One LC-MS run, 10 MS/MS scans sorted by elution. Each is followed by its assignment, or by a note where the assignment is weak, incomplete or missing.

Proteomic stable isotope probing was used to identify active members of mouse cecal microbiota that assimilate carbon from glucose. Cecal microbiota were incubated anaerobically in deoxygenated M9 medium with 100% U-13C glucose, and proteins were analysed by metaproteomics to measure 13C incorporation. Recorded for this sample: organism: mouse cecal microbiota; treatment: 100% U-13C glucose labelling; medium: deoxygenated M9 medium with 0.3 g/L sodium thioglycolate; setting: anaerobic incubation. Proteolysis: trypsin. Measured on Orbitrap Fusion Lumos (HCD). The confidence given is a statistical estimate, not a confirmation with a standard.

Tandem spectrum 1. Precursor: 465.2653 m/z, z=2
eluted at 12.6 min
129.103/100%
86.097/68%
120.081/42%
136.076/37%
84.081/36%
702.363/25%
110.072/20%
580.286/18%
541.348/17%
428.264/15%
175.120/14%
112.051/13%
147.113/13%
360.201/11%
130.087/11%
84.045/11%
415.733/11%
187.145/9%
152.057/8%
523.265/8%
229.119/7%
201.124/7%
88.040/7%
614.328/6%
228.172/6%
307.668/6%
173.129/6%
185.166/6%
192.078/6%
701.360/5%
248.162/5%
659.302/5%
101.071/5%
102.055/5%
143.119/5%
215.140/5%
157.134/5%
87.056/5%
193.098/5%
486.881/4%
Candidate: no peptide assigned
Observed mass: 928.516 Da

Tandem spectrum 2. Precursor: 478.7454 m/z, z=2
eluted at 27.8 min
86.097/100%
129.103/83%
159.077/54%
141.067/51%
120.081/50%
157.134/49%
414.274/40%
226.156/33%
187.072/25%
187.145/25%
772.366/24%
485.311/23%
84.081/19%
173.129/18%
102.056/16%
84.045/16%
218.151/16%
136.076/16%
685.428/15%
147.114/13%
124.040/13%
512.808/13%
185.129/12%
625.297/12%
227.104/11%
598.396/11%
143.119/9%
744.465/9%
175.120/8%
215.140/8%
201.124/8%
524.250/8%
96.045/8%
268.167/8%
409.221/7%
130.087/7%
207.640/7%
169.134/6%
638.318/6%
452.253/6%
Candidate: AIFTDAYR (prob. 85%) / something else (prob. 15%)
Mods: none | Error: -0.1 ppm | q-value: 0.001 | Observed mass: 955.476 Da | Stretches of unproven order: A1-I2, A6-Y7
Peaks accounted for: L/I immonium (86.097), F immonium (120.081), Y immonium (136.076), a2+ (157.134), y1+ (175.120), b2+ (185.129), y3+ (409.221), y4+ (524.250), y5+ (625.297), y6+ (772.366)
Likely interfering peptide: GEPKPELSLAPVAK (3+), giving y1+ (147.114), b2+ (187.072), y2+ (218.151), y4+ (414.274), y5+ (485.311), y6+ (598.396), b6+ (638.318), y7+ (685.428)

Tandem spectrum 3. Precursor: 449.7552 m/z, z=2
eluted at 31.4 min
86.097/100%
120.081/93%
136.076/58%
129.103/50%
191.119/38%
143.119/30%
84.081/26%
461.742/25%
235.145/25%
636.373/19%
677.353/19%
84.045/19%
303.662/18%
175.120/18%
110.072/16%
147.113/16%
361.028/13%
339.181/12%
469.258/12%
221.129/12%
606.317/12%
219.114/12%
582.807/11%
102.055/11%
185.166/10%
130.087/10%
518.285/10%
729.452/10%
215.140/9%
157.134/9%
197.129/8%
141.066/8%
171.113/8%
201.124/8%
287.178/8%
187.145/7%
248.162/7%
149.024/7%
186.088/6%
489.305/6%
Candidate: VYFAGLTK (prob. 70%) / something else (prob. 30%)
Observed mass: 897.496 Da
Peaks accounted for: K-NH3 immonium (84.081), L/I immonium (86.097), F immonium (120.081), y1-H2O+ (129.103), y1-NH3+ (130.087), Y immonium (136.076), int. GL-CO (143.119), y1+ (147.113), int. GL (171.113), int. LT-CO (187.145), int. FA-CO (191.119), int. LT-H2O (197.129), y4-NH3++ (201.124), int. LT (215.140), int. FA (219.114), a2+ (235.145), y2+ (248.162), y5+ (489.305), y6+ (636.373)

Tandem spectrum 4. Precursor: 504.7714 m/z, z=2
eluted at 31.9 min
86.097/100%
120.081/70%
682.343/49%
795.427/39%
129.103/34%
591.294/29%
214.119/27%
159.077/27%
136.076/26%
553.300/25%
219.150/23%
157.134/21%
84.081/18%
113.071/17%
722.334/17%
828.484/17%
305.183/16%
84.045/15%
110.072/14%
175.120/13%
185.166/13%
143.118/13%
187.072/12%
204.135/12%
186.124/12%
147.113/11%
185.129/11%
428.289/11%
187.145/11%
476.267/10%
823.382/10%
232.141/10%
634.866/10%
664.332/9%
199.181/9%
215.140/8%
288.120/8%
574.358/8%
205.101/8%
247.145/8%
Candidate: GGVIETFTGK (prob. 98%)
Mods: none | Error: -0.5 ppm | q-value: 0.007 | Observed mass: 1007.528 Da | Stretches of unproven order: G2-V3, T6-F7
Peaks accounted for: E-H2O immonium (84.045), K-NH3 immonium (84.081), L/I immonium (86.097), F immonium (120.081), y1-H2O+ (129.103), y1+ (147.113), int. TG (159.077), a3+ (186.124), y2+ (204.135), b3+ (214.119), y3+ (305.183), y9++ (476.267), y5+ (553.300), y6-H2O+ (664.332), y6+ (682.343), y7+ (795.427)

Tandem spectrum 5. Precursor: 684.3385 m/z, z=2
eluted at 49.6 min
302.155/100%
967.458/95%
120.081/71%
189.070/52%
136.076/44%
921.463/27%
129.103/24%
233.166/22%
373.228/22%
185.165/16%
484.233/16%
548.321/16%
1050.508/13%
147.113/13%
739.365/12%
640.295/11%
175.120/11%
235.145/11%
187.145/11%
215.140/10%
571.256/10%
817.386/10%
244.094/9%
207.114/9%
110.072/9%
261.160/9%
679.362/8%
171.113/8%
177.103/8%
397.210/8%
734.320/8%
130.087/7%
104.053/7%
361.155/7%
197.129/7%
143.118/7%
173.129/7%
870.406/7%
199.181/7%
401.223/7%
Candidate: MGLVPMVNEYSK (prob. 99%)
Mods: none | Error: -0.0 ppm | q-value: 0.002 | Observed mass: 1366.662 Da | Stretches of unproven order: M1-G2, N8-E9, Y10-S11
Peaks accounted for: M immonium (104.053), y1-H2O+ (129.103), y1-NH3+ (130.087), Y immonium (136.076), int. GL-CO (143.118), y1+ (147.113), int. GL (171.113), b2+ (189.070), int. VP (197.129), int. NE (244.094), b3+ (302.155), a4+ (373.228), y3+ (397.210), b4+ (401.223), y8++ (484.233), int. PMVNE (571.256), y5+ (640.295), int. PMVNEY (734.320), y6+ (739.365), y7+ (870.406), y8+ (967.458)

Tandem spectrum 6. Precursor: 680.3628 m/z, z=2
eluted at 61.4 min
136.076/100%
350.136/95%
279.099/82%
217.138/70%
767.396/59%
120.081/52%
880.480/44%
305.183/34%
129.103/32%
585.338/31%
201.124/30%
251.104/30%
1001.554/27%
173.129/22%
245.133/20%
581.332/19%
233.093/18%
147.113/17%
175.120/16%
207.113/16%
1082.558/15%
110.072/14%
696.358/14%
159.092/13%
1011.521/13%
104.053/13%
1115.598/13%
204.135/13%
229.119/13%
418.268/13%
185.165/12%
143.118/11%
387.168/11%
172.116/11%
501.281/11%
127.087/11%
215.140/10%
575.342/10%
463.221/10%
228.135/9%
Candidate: none found
Observed mass: 1358.711 Da

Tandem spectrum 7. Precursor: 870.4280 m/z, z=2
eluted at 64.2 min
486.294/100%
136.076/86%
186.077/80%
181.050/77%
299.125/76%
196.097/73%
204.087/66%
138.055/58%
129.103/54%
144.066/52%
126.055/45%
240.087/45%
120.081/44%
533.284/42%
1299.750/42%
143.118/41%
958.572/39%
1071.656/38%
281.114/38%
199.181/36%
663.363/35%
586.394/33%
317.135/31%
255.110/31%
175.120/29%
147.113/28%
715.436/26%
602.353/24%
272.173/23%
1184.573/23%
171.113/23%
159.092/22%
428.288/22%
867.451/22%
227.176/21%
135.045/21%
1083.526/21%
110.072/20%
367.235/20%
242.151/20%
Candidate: no peptide assigned
Observed mass: 1738.841 Da

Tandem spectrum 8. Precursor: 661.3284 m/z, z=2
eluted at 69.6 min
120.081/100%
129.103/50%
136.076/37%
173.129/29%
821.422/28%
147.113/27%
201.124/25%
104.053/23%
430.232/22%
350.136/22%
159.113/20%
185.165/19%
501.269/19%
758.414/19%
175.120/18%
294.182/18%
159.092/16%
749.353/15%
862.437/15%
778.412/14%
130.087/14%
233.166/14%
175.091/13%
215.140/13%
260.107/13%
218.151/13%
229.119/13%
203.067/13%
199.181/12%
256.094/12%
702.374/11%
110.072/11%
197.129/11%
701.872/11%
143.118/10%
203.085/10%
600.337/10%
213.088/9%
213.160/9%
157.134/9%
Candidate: SLMQLAEDMGVK (prob. 85%) / something else (prob. 15%)
Mods: none | Error: +0.4 ppm | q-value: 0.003 | Observed mass: 1320.642 Da | Stretches of unproven order: S1-L2, M3-Q4, A6-V11
Peaks accounted for: M immonium (104.053), y1-H2O+ (129.103), y1-NH3+ (130.087), y1+ (147.113), a2+ (173.129), b2+ (201.124), y7+ (749.353), y8+ (862.437)

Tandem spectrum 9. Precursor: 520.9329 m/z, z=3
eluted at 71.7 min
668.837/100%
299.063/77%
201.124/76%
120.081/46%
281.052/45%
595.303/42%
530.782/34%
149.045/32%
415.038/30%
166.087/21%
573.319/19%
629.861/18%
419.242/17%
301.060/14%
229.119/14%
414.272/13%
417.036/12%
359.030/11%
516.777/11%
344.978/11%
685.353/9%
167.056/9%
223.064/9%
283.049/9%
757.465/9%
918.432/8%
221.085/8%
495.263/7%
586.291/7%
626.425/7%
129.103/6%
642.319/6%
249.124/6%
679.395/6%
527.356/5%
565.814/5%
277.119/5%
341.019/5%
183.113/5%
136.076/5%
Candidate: none found
Observed mass: 1559.777 Da

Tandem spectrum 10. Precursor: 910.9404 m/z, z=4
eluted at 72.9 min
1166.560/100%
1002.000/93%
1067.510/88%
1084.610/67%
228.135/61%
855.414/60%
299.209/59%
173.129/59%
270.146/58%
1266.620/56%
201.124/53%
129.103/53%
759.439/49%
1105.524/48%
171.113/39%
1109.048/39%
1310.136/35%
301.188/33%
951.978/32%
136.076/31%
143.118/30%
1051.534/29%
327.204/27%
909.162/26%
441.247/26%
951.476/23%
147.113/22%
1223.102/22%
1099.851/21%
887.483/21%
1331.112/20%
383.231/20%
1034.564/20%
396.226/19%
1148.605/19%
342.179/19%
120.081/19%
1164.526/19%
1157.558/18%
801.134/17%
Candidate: unknown
Observed mass: 3639.732 Da